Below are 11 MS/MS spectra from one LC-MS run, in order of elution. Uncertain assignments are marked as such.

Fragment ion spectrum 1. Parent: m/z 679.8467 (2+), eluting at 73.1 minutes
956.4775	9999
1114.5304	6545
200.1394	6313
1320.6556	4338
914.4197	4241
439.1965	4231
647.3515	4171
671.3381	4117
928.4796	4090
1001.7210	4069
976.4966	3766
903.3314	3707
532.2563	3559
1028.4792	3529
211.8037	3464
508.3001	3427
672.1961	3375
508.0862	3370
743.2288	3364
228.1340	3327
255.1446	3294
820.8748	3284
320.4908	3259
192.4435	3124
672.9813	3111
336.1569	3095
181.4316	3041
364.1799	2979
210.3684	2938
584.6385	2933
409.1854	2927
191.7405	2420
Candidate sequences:
1) NLSINREEMPR - 90%
Fragment matches:
y(4)	532.2563
b(2)	228.1340
b(8)	956.4775
y(2)-NH3	255.1446
y(7)-NH3	914.4197
y(9)-NH3	1114.5304
a(2)	200.1394
a(8)	928.4796
p-NH3++	671.3381

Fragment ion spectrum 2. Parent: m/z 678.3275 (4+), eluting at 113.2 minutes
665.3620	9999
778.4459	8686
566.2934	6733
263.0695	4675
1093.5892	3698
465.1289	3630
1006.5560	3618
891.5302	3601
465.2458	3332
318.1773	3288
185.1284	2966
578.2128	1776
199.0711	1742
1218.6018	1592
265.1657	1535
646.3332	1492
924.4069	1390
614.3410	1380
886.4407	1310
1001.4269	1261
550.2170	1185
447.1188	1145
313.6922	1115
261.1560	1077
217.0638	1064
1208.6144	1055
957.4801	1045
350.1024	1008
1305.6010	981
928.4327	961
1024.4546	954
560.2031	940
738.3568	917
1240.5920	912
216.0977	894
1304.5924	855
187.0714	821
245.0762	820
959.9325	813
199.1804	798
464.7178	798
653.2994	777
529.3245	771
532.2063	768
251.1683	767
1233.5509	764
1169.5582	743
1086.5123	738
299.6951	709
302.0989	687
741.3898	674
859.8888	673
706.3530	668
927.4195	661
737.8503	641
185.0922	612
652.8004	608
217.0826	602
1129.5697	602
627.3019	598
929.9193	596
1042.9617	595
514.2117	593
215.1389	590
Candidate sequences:
1) RKFPPPEAFSSQSHISSMEQYEK - 60%
Fragment matches:
y(8)	1001.4269
y(16)++	929.9193
y(18)++	1042.9617
b(4)	529.3245
b(4)++	265.1657
b(5)++	313.6922
y(10)-H2O	1233.5509
Probable co-eluting peptide: M[Oxidation]DSDLIVTFGGGK (2+, m/z 678.33): y(3) 261.1560, b(2) 263.0695, y(4) 318.1773, b(3) 350.1024, b(4) 465.1289, y(5) 465.2458, y(6) 566.2934, b(5) 578.2128, y(7) 665.3620, y(8) 778.4459, y(9) 891.5302, y(10) 1006.5560, y(11) 1093.5892, y(12) 1208.6144

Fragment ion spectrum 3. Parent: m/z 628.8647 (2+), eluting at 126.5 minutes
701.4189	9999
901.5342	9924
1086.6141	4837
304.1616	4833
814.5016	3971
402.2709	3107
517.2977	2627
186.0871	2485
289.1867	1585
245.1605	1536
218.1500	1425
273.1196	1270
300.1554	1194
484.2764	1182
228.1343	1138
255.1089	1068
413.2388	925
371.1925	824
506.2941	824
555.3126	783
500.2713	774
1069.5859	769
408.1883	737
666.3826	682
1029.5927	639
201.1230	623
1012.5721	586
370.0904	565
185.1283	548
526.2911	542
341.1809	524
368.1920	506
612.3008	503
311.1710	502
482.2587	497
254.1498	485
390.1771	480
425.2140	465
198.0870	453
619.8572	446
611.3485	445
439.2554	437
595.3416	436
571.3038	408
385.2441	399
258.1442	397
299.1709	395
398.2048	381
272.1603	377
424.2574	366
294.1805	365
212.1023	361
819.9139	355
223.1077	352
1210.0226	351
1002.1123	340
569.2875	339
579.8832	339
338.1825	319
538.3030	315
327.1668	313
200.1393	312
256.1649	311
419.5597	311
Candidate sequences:
1) GIGQSIALDLAAK - 99%
Fragment matches:
y(2)	218.1500
y(3)	289.1867
y(4)	402.2709
y(5)	517.2977
y(7)	701.4189
y(8)	814.5016
y(9)	901.5342
y(10)	1029.5927
y(11)	1086.6141
b(3)	228.1343
y(2)-NH3	201.1230
y(3)-NH3	272.1603
y(4)-NH3	385.2441
y(5)-NH3	500.2713
y(10)-NH3	1012.5721
y(10)-H2O++	506.2941
y(11)-NH3	1069.5859
b(4)-H2O	338.1825
b(5)-H2O	425.2140
b(6)-H2O	538.3030
a(3)	200.1393
p-H2O++	619.8572
internal-IA	185.1283
internal-GQ	186.0871
internal-GQS-H2O	255.1089
internal-LAA	256.1649
internal-GQS	273.1196
internal-IGQ	299.1709
internal-ALD	300.1554
internal-DLAA	371.1925
internal-IALD	413.2388

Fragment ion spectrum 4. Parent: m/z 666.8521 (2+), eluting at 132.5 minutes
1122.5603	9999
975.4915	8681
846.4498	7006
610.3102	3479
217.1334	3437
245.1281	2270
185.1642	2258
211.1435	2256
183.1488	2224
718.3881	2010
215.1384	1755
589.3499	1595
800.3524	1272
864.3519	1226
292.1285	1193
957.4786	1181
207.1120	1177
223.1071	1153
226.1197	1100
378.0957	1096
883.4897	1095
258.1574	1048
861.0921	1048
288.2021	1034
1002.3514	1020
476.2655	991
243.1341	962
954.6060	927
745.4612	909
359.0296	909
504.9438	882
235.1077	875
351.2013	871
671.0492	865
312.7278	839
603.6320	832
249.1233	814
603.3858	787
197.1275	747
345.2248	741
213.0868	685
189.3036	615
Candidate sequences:
1) LPFEGAEIMVAR - 99%
Fragment matches:
y(3)	345.2248
y(4)	476.2655
y(5)	589.3499
y(6)	718.3881
y(8)	846.4498
y(9)	975.4915
y(10)	1122.5603
y(11)++	610.3102
b(2)	211.1435
y(9)-H2O	957.4786
a(2)	183.1488
internal-EI-CO	215.1384
internal-PF-CO	217.1334
internal-EI	243.1341
internal-PF	245.1281

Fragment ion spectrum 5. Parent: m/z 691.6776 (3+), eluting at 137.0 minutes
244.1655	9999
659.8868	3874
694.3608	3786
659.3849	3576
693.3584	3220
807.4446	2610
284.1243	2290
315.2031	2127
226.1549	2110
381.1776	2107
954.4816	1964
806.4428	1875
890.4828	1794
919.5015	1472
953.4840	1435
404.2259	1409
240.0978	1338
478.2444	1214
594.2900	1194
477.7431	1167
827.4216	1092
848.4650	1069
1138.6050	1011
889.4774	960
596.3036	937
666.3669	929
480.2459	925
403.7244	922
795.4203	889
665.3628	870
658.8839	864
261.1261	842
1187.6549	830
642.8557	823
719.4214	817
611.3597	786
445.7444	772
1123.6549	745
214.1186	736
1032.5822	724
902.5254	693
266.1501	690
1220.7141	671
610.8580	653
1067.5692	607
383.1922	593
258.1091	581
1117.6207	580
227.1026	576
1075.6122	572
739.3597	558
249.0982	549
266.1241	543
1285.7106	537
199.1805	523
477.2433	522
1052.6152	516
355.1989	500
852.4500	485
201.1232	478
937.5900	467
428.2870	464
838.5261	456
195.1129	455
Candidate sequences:
1) ETASGQSVVNFTLATSEGFK - 60%
Fragment matches:
y(4)	480.2459
y(7)	739.3597
y(8)	852.4500
y(9)	953.4840
y(9)++	477.2433
b(3)-H2O	284.1243
Probable co-eluting peptide: EQYPETM[Oxidation]FLAEAFTRPK (3+, m/z 692.00): y(2) 244.1655, b(2) 258.1091, y(6) 719.4214, y(7) 848.4650, y(8) 919.5015, y(9) 1032.5822

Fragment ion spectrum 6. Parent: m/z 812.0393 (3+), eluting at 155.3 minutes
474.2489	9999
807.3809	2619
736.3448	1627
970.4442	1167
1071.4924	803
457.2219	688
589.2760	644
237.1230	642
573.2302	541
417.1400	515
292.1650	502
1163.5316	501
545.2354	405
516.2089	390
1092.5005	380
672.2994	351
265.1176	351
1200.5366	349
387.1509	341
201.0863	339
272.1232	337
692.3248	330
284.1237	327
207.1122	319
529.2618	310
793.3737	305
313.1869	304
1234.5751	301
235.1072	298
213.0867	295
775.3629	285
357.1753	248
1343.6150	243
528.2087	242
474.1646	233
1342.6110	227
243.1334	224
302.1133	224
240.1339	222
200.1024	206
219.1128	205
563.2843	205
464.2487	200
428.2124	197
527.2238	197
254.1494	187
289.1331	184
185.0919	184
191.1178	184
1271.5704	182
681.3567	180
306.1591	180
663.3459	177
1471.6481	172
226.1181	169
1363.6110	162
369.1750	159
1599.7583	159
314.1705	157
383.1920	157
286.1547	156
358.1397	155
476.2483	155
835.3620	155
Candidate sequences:
1) GVDDWVYKEAAETYAFDPAMR - 99%
Fragment matches:
y(2)	306.1591
y(4)	474.2489
y(5)	589.2760
y(6)	736.3448
y(7)	807.3809
y(8)	970.4442
y(9)	1071.4924
y(10)	1200.5366
y(11)	1271.5704
y(12)	1342.6110
y(13)	1471.6481
y(14)	1599.7583
b(3)	272.1232
b(4)	387.1509
b(5)	573.2302
b(6)	672.2994
b(7)	835.3620
b(9)	1092.5005
b(10)	1163.5316
b(11)	1234.5751
b(12)	1363.6110
y(2)-NH3	289.1331
y(4)-NH3	457.2219
a(5)	545.2354
internal-DP-CO	185.0919
internal-AF-CO	191.1178
internal-EA	201.0863
internal-YA-CO	207.1122
internal-DP	213.0867
internal-AF	219.1128
internal-YA	235.1072
internal-TY-CO	237.1230
internal-TY	265.1176
internal-DPA	284.1237
internal-WV	286.1547
internal-YK	292.1650
internal-DW	302.1133
internal-DDW	417.1400
internal-VDDW	516.2089
y(12) M+1	1343.6150

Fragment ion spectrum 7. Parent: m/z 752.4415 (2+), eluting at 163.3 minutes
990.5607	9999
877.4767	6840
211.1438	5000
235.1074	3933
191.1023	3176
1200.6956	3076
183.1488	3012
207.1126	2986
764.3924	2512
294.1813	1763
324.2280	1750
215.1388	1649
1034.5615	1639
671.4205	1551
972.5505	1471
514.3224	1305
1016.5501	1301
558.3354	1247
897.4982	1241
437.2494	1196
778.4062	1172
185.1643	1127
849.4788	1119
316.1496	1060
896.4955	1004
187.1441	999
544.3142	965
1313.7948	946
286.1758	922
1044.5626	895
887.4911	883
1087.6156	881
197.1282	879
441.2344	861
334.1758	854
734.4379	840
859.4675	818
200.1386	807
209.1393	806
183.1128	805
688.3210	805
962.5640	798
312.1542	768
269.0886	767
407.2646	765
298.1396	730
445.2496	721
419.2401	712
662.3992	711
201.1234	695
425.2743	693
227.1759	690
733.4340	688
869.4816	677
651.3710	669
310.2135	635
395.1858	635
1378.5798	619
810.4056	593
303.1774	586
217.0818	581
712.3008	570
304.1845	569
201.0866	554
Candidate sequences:
1) LVSHPTEIIPLLTA - 99%
Fragment matches:
y(2)	191.1023
y(3)	304.1845
y(5)	514.3224
b(4)	437.2494
b(7)	764.3924
b(8)	877.4767
b(9)	990.5607
b(10)	1087.6156
b(10)++	544.3142
b(11)	1200.6956
y(3)-H2O	286.1758
b(4)-H2O	419.2401
b(8)-H2O	859.4675
b(9)-H2O	972.5505
a(2)	185.1643
a(8)	849.4788
a(9)	962.5640
internal-IIP	324.2280
internal-PLLT	425.2743
internal-PTEI	441.2344
internal-PTEIIP	651.3710

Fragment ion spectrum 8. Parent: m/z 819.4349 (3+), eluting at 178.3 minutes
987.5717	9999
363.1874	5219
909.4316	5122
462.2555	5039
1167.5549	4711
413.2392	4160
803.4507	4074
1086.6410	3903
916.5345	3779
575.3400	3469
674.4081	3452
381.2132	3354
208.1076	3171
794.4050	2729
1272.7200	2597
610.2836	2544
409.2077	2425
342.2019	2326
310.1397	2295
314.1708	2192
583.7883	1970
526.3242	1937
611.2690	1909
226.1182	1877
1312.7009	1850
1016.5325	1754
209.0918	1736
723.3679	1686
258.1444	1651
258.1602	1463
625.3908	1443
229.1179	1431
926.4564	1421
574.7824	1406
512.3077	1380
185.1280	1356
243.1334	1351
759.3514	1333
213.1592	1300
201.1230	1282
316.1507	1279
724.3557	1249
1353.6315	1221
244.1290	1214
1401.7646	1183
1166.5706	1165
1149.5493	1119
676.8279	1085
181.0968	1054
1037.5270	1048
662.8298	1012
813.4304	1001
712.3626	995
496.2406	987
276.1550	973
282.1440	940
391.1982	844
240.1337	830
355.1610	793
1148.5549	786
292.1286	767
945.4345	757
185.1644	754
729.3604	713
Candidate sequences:
1) QPTVSDLADKEWVALEVIVSEK - 99%
Fragment matches:
y(2)	276.1550
y(3)	363.1874
y(4)	462.2555
y(5)	575.3400
y(6)	674.4081
y(7)	803.4507
y(8)	916.5345
y(9)	987.5717
y(10)	1086.6410
y(11)	1272.7200
y(12)	1401.7646
b(2)	226.1182
y(2)-H2O	258.1444
b(2)-H2O	208.1076
b(2)-NH3	209.0918
b(3)-NH3	310.1397
b(4)-NH3	409.2077
b(5)-NH3	496.2406
b(6)-H2O	610.2836
b(6)-NH3	611.2690
b(7)-H2O	723.3679
b(7)-NH3	724.3557
b(8)-H2O	794.4050
b(9)-H2O	909.4316
b(10)-H2O	1037.5270
b(11)-H2O	1166.5706
b(11)-NH3	1167.5549
b(11)-H2O++	583.7883
b(12)-NH3	1353.6315
b(12)-H2O++	676.8279
p-H2O+++	813.4304
internal-LA	185.1280
internal-VI-CO	185.1644
internal-TV	201.1230
internal-VI	213.1592
internal-DL	229.1179
internal-LE	243.1334
internal-DK	244.1290
internal-ALE	314.1708
internal-SDL	316.1507
internal-LEV	342.2019
internal-VALE	413.2392

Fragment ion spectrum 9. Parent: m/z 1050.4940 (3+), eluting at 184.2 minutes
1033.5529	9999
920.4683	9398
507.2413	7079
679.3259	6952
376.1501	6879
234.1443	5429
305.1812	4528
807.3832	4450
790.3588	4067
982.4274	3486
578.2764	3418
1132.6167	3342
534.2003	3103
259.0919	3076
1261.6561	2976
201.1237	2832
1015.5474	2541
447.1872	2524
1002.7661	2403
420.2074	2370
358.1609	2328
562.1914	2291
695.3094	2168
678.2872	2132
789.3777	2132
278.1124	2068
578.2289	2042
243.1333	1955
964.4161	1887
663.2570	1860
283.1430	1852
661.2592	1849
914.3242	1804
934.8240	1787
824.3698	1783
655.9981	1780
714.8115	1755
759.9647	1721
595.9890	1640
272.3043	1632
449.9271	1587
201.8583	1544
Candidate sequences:
1) NYNGFVEGTPYDAMSLEEVIIQTASDASK - 99%
Fragment matches:
y(2)	234.1443
y(3)	305.1812
y(4)	420.2074
y(5)	507.2413
y(6)	578.2764
y(7)	679.3259
y(8)	807.3832
y(9)	920.4683
y(10)	1033.5529
y(11)	1132.6167
y(12)	1261.6561
b(2)	278.1124
b(6)	695.3094
b(9)	982.4274
y(8)-H2O	789.3777
y(8)-NH3	790.3588
y(10)-H2O	1015.5474
b(5)-H2O	578.2289
b(6)-NH3	678.2872
b(9)-H2O	964.4161
internal-SL	201.1237
internal-LE	243.1333
internal-EE	259.0919
internal-EEV	358.1609
internal-PYD	376.1501
internal-PYDA	447.1872

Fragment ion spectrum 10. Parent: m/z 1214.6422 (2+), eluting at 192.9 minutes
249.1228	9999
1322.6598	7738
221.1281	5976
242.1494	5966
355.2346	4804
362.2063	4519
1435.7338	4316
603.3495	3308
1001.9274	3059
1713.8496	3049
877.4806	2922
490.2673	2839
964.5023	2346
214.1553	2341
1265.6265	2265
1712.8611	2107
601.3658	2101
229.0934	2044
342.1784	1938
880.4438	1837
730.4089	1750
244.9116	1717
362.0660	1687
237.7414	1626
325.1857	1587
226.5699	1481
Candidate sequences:
1) TFIQLLNYLGAETSFENNLLK - 99%
Fragment matches:
y(5)	601.3658
y(6)	730.4089
y(7)	877.4806
y(8)	964.5023
y(11)	1265.6265
y(12)	1322.6598
y(13)	1435.7338
y(15)	1712.8611
b(2)	249.1228
b(3)	362.2063
b(4)	490.2673
b(5)	603.3495
a(2)	221.1281
internal-IQ-CO	214.1553
internal-NN	229.0934
internal-IQ	242.1494
internal-NNL	342.1784
internal-IQL	355.2346

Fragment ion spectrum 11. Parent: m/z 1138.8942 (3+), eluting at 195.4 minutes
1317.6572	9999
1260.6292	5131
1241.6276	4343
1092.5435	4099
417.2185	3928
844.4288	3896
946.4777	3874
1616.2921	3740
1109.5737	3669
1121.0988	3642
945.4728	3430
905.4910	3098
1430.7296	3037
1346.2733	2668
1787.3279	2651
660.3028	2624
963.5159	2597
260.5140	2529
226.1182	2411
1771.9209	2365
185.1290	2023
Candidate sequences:
1) AIGSTGAFNDWIRDFWFIGPAFTALNEGGQR - 90%
Fragment matches:
y(4)	417.2185
y(6)	660.3028
y(8)	844.4288
y(9)	945.4728
y(10)	1092.5435
y(12)	1260.6292
y(13)	1317.6572
y(14)	1430.7296
b(2)	185.1290
internal-GPA	226.1182
y(9) M+1	946.4777

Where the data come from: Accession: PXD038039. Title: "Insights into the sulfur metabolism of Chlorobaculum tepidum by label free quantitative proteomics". Source species: Chlorobaculum tepidum TLS. Sample conditions: material: whole cell lysate; time: 20 hours post incubation. Proteolysis: trypsin. Spectra were acquired by HCD fragmentation.